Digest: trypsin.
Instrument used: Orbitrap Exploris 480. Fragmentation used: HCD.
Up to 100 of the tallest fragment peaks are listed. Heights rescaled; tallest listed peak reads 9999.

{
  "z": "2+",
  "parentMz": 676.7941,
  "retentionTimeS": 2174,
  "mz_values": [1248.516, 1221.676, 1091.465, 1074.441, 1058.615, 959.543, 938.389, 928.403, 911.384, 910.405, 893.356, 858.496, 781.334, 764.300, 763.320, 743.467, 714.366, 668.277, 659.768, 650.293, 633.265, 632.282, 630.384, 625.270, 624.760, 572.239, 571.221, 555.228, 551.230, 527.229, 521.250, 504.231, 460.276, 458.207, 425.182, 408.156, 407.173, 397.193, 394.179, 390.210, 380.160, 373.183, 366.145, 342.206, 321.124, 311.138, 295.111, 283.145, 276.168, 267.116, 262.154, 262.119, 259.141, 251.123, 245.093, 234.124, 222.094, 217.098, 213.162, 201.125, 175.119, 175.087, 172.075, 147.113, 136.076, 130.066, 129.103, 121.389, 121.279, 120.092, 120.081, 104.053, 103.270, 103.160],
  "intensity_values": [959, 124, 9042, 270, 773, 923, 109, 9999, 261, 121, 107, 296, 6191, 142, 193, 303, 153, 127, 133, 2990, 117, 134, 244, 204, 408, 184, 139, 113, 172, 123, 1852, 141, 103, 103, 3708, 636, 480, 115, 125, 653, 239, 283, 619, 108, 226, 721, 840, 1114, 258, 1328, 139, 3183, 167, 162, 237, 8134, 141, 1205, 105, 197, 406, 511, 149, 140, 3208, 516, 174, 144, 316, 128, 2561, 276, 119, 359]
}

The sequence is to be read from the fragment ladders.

The precursor's neutral mass is 1351.574 Da, given m/z 676.7941 and charge 2+.

y ladder, read from the C-terminal end, beginning with water plus a proton (19.018):
y1 175.119: +156.101 = R
y2 276.168: +101.049 = T
y3 390.210: +114.042 = N
y4 521.250: +131.040 = M
y5 650.293: +129.043 = E
y6 781.334: +131.041 = M
y7 928.403: +147.069 = F
y8 1091.465: +163.062 = Y
Last y ion to whole peptide (MH+): 261.12 = possibly F + N (order not shown)

b series from the N-terminal end, starting value H+ (1.007):
b2 262.119: +261.112 = possibly F + N (order not shown)
b3 425.182: +163.063 = Y

These singly charged ions give only part of the sequence: {261.112}YFMEMNTR.

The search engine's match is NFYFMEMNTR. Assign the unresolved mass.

261.112: NF, 261.111 by calculation
Peptide mass: 1351.569 Da (calculated).

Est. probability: 0.99
Fragment ions: 928.403: y7, 1091.465: y8, 234.124: a2, 781.334: y6, 425.182: b3, 136.076: immonium Y, 262.119: b2, 650.293: y5, 120.081: immonium F, 521.250: y4, 283.145: int(FY-CO), 311.138: int(FY), 390.210: y3, 408.156: b3-NH3, 407.173: b3-H2O, 175.119: y1, 373.183: y3-NH3, 104.053: immonium M, 1074.441: y8-NH3, 911.384: y7-NH3, 276.168: y2, 245.093: b2-NH3, 763.320: y6-H2O, 259.141: y2-NH3, 764.300: y6-NH3, 571.221: int(YFME), 632.282: y5-H2O, 668.277: parent-NH3++, 633.265: y5-NH3, 555.228: b4-NH3, 458.207: int(FYF)